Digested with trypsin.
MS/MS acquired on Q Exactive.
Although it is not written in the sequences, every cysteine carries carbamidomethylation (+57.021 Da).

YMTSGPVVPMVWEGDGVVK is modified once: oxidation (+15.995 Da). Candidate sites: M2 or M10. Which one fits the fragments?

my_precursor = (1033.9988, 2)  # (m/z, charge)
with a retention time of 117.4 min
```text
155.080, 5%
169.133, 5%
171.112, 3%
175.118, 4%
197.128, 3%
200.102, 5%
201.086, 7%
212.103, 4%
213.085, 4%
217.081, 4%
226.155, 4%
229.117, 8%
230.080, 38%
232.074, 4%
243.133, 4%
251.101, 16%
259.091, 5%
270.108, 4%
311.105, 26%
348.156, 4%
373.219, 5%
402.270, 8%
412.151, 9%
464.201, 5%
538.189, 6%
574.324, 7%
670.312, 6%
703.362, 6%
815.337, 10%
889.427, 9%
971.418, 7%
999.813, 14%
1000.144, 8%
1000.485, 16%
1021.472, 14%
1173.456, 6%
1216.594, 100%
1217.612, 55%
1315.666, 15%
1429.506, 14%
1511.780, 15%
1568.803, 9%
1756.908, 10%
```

Localized to M2: YM[Oxidation]TSGPVVPMVWEGDGVVK. Evidence: b2 at 311.105, y11 at 1216.594 and y12 at 1315.666. Fits M2. Does not fit M10.

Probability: 99%
Peaks accounted for:
mz,ion
1216.594,y11
311.105,b2
1315.666,y12
1511.780,y14
1756.908,y17
889.427,y8
1568.803,y15
412.151,b3
402.270,y4
574.324,y6
538.189,b5-H2O
703.362,y7
155.080,int(GP)
169.133,int(PV-CO)
348.156,b3-CH4SO
197.128,int(PV)